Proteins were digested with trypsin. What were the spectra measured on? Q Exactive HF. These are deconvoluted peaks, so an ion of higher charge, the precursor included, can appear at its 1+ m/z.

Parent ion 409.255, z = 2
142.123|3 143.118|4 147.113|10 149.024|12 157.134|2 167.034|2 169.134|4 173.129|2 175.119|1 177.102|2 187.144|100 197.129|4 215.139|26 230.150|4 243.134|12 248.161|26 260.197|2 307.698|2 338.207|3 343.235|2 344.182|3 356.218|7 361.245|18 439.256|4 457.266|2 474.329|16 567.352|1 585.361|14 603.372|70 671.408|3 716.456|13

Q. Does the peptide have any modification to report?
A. No modifications to list.

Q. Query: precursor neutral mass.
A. The value is 816.495 Da, the product of (m/z − 1.00728) and 2.

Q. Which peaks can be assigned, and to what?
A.
147.113 → y1+ +K
248.161 → y2+ +T
361.245 → y3+ +L
474.329 → y4+ +I
603.372 → y5+ +E
716.456 → y6+ +L
215.139 → b2+ +TL
344.182 → b3+ +E
457.266 → b4+ +I
230.150 → y2-H2O+
343.235 → y3-H2O+
585.361 → y5-H2O+
197.129 → b2-H2O+
439.256 → b4-H2O+
187.144 → a2+
243.134 → int. LE
338.207 → int. LEI-H2O
356.218 → int. LEI

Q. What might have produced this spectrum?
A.
1) TLEILTK, fairly high, 95%

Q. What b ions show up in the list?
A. b2, b3 and b4.

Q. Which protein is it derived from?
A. RNA-binding protein 26 (Rbm26, Q6NZN0), residues 781 to 787; it is shared, with other genes numbering 1.